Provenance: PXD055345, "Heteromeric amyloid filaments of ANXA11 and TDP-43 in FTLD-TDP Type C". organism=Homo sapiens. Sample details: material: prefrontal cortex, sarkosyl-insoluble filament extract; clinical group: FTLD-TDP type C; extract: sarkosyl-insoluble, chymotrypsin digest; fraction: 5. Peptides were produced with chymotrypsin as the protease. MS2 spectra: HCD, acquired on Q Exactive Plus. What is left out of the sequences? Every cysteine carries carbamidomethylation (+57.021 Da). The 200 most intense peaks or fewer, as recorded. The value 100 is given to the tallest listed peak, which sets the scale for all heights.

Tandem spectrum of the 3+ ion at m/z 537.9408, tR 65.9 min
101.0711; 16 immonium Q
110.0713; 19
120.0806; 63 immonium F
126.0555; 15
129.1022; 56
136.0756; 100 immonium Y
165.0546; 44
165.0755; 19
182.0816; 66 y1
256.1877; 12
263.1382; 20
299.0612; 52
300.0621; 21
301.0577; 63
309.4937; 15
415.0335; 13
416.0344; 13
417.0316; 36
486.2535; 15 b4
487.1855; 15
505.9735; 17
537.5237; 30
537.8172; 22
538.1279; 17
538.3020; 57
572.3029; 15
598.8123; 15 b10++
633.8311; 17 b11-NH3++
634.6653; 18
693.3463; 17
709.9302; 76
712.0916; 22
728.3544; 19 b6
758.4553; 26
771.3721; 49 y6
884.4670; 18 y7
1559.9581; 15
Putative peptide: KDEIQNIQRASFY
Estimated confidence: 90%
Mods: none
Elemental formula: C71H110N20O23
Monoisotopic mass: 1610.8053 Da
Explained intensity: 34%
Cleavages seen: 5 of 12
Measured neutral mass: 1610.801 Da
Residues the ladder does not order: K1-I4, Q5-N6, Q8-A10, S11-F12